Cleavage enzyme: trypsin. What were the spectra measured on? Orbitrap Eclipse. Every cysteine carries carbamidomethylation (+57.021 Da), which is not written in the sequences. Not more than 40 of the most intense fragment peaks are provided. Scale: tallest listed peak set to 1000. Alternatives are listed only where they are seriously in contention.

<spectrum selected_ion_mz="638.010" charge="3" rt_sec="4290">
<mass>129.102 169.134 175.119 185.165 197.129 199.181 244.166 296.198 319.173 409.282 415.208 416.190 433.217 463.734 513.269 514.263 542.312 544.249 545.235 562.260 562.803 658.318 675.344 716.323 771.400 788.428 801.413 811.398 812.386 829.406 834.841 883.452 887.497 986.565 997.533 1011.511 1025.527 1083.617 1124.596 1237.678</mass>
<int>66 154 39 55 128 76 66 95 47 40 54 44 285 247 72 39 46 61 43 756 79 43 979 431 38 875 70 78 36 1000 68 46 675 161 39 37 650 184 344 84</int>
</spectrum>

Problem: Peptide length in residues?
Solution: Length: 18 residues.

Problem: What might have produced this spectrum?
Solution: KDAQASDIPVVLIENSGR - 99%

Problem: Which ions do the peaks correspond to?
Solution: b8 = 829.406; y6 = 675.344; y7 = 788.428; y5 = 562.260; y8 = 887.497; b10 = 1025.527; b7 = 716.323; b11 = 1124.596; y4 = 433.217; b9++ = 463.734; y10 = 1083.617; y9 = 986.565; internal-PV-CO = 169.134; internal-PV = 197.129; internal-PVV = 296.198; b12 = 1237.678; b11++ = 562.803; b8-H2O = 811.398; b10++ = 513.269; a8 = 801.413; y5-H2O = 544.249; b8++ = 415.208; y3 = 319.173; y17-H2O++ = 883.452; y10++ = 542.312; y4-NH3 = 416.190; y5-NH3 = 545.235; y6-NH3 = 658.318; internal-IPVV = 409.282; y1 = 175.119; b5 = 514.263; a10 = 997.533; y7-NH3 = 771.400; b8-NH3 = 812.386